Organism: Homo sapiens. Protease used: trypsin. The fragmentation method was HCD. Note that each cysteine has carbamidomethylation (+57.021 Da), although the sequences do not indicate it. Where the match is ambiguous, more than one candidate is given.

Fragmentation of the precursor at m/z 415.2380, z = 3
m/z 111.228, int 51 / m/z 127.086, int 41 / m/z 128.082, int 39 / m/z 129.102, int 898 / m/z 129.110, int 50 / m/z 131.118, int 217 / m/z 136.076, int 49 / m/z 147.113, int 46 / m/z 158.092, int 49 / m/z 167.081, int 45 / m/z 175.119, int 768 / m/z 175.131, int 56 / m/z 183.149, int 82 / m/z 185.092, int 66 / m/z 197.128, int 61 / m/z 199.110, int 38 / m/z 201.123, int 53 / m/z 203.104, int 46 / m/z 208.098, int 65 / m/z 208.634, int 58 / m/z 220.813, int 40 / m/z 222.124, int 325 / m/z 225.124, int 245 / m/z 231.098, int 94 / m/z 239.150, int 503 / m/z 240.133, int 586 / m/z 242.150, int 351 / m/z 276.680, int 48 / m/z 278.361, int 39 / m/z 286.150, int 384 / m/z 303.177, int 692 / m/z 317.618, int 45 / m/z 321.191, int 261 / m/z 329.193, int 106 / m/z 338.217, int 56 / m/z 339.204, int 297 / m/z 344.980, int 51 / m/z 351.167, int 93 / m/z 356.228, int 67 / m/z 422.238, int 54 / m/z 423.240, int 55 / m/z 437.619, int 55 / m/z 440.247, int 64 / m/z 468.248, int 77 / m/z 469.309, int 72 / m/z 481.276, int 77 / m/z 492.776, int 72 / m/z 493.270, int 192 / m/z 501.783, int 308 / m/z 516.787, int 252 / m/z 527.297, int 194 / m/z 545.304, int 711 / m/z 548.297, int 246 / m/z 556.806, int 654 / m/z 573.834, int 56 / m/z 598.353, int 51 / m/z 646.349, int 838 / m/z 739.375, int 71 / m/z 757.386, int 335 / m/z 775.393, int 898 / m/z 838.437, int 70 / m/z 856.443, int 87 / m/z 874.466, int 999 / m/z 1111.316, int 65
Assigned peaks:
y1	175.119
y2	303.177
y3²⁺	208.634
y4	545.304
y5	646.349
y6	775.393
y7	874.466
y8²⁺	501.783
b2	242.150
b4	469.309
b5	598.353
y1-NH3	158.092
y2-NH3	286.150
y4-H2O	527.297
y6-H2O	757.386
y7-H2O	856.443
y8-H2O²⁺	492.776
y8-NH3²⁺	493.270
y9-H2O²⁺	556.806
b2-NH3	225.124
internal-ET-CO	203.104
internal-ET	231.098
internal-QKV	356.228
Suggested sequence: LQKVETEIQR
Confidence: confident, 99%
PTMs: none; Elemental formula: C53H94N16O18; Matched intensity: 60%; Bonds covered: 8 of 9; Observed mass: 1242.692 Da; Residues the ladder does not order: L1-Q2